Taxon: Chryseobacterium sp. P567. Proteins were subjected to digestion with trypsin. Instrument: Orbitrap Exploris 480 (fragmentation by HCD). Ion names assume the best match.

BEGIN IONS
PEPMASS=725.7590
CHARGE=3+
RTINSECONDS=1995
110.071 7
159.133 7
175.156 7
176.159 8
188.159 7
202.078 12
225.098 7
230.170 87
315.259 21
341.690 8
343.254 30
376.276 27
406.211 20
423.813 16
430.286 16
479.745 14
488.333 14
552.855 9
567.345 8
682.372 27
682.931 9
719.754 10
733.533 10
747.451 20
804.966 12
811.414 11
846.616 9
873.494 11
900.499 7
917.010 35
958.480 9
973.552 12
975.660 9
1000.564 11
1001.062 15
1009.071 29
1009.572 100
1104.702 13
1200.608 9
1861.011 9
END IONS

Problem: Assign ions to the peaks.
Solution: 376.276 (y1); 733.533 (y2); 846.616 (y3); 423.813 (y3^2); 975.660 (y4); 488.333 (y4^2); 1104.702 (y5); 552.855 (y5^2); 682.931 (y7^2); 747.451 (y8^2); 804.966 (y9^2); 873.494 (y10^2); 917.010 (y11^2); 343.254 (b1); 430.286 (b2); 567.345 (b3); 682.372 (b4); 341.690 (b4^2); 811.414 (b5); 406.211 (b5^2); 958.480 (b6); 479.745 (b6^2); 1200.608 (b8); 900.499 (b11^2); 315.259 (a1); 719.754 (precursor-18^3); 225.098 (SH internal); 110.071 (imm. H); 230.170 (whole tag)

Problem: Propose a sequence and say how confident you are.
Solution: [+229.1629]-ISHDEFLEELK[+229.1629]K[+229.1629] (0.99)